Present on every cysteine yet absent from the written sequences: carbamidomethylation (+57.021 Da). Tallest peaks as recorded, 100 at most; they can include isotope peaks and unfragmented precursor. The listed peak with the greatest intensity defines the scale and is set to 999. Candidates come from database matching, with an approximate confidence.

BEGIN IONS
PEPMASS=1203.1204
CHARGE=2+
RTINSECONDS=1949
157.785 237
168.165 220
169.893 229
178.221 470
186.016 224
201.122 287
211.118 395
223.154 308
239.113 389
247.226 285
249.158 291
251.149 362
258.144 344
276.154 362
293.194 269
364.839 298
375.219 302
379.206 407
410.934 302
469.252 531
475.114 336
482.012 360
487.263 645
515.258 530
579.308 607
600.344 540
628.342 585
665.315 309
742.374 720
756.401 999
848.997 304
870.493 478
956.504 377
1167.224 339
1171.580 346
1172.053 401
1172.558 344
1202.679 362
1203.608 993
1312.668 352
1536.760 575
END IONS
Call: LYTHLQIKEDAHTLYGFVEK (prob. 0.99)
Modifications: none
Intensity explained: 43%
Backbone bonds with an ion: 9 of 19
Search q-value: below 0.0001
Protein: Holliday junction branch migration complex subunit RuvA (ruvA, Q5I6C8)
Protein positions: 46-65
Neutral mass: 2404.226 Da
Peak annotations: {"756.401": "b(6)", "742.374": "y(6)", "487.263": "a(4)", "579.308": "y(5)", "628.342": "b(5)", "1536.760": "y(13)", "600.344": "a(5)", "515.258": "b(4)", "379.206": "HLQ internal", "956.504": "y(8)", "276.154": "y(2)", "258.144": "y(2)-H2O", "375.219": "y(3)", "249.158": "a(2)"}

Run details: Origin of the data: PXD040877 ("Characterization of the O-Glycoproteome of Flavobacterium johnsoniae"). The sample was sourced from Flavobacterium johnsoniae UW101. Experimental condition: strain: UW101; material: soluble fraction; extract: SDS-PAGE gel bands, trypsin digest. The proteins had been digested by trypsin. The instrument was Orbitrap Fusion Lumos.